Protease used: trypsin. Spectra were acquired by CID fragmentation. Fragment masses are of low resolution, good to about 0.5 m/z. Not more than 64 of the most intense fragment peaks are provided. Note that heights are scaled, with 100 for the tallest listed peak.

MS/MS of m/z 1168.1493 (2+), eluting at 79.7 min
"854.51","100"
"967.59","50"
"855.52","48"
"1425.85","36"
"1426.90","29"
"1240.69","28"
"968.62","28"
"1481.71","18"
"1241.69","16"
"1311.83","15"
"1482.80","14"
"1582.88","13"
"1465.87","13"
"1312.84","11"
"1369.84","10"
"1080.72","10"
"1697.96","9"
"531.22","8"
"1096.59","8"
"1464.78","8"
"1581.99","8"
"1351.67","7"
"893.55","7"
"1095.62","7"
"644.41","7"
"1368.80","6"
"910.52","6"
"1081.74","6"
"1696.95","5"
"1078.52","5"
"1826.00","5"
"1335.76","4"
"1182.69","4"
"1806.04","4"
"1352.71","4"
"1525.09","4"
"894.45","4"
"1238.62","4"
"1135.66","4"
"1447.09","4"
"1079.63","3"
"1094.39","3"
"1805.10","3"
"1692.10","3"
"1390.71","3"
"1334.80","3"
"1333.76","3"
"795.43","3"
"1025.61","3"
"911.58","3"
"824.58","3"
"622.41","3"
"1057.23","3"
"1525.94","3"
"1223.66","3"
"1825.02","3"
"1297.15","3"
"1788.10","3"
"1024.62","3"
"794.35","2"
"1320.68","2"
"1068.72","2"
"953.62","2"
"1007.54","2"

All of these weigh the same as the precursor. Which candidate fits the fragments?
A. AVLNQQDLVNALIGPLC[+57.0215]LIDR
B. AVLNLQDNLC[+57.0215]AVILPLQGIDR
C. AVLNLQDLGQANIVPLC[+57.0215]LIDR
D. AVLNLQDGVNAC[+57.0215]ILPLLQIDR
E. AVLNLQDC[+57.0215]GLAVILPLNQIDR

Candidate D.

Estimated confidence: 0.99
Fragment ions:
y(4) 531.22
y(5) 644.41
y(7) 854.51
y(8) 967.59
y(9) 1080.72
y(10) 1240.69
y(11) 1311.83
y(12) 1425.85
y(14) 1581.99
y(15) 1696.95
y(16) 1825.02
b(9) 910.52
b(10) 1024.62
b(11) 1095.62
b(13) 1368.80
b(14) 1481.71
b(17) 1805.10
y(10)-NH3 1223.66
b(6)-NH3 622.41
b(8)-NH3 794.35
b(9)-NH3 893.55
b(10)-NH3 1007.54
b(11)-NH3 1078.52
b(12)-NH3 1238.62
b(13)-NH3 1351.67
b(14)-NH3 1464.78
b(17)-NH3 1788.10
y(7) isotope 855.52
b(9)-NH3 isotope 894.45
b(9) isotope 911.58
y(8) isotope 968.62
b(11)-NH3 isotope 1079.63
y(9) isotope 1081.74
y(10) isotope 1241.69
y(11) isotope 1312.84
b(13)-NH3 isotope 1352.71
y(12) isotope 1426.90
b(14) isotope 1482.80
b(17) isotope 1806.04